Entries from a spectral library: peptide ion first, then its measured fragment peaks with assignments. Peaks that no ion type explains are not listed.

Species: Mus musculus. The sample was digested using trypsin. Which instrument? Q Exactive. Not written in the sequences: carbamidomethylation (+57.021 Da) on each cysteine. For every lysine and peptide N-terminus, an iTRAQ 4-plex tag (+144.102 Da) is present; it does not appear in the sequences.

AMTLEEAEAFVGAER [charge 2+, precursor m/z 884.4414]
102.055 4 immonium E
112.087 9 immonium R-NH3
120.081 24 immonium F
145.109 55 tag ion
158.092 14 y1-NH3
173.092 5 internal EA-CO
175.119 93 y1
188.150 41 a1
201.087 19 internal EA
215.140 6 internal TL
216.146 76 b1
272.123 11 internal AEA
287.135 6 y2-NH3
304.163 8 y2
312.119 13 internal EEA-H2O
319.192 12 a2
330.130 6 internal EEA
347.188 37 b2
348.156 8 internal EAF
358.172 6 y3-NH3
415.193 18 y4-NH3
420.240 19 a3
430.224 100 b3-H2O
432.222 24 y4
448.234 49 b3
514.262 10 y5-NH3
531.288 16 y5
533.325 13 a4
543.308 22 b4-H2O
561.319 25 b4
661.329 10 y6-NH3
662.367 9 a5
678.359 10 y6
690.361 32 b5
749.393 64 y7
819.404 25 b6
878.439 25 y8
890.444 18 b7
949.476 55 y9
1019.485 15 b8
1078.514 62 y10
1090.519 7 b9
1189.544 13 y11-H2O
1207.560 60 y11
1320.644 35 y12
1421.689 37 y13
1552.728 25 y14
Reliability: 99%

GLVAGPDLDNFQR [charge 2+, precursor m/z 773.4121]
101.071 4 immonium Q
120.081 20 immonium F
145.108 49 tag ion
158.092 8 y1-NH3
174.134 15 a1
175.119 47 y1
185.091 5 internal PD-CO
202.130 60 b1
213.087 11 internal PD
270.108 8 internal GPD
276.134 4 internal FQ
286.151 14 y2-NH3
287.220 55 a2
303.178 7 y2
315.214 100 b2
341.145 4 internal AGPD
386.288 40 a3
414.283 59 b3
441.197 9 internal PDLD
450.246 8 y3
485.321 21 b4
542.343 7 b5
547.264 16 y4-NH3
564.289 68 y4
679.314 6 y5
754.423 6 b7
792.400 50 y6
907.426 5 y7
1004.477 21 y8
1061.501 44 y9
1132.537 52 y10
1231.610 17 y11
Reliability: 99%

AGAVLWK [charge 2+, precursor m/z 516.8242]
145.108 42 tag ion
159.092 9 immonium W
188.150 9 a1
216.146 9 b1
228.134 5 internal GAV
273.168 5 b2
291.215 100 y1
316.210 11 a3
344.205 32 b3
415.278 9 a4
443.273 28 b4
460.269 3 y2-NH3
477.294 37 y2
556.358 12 b5
590.378 23 y3
689.448 8 y4
817.506 10 y6
Reliability: 99%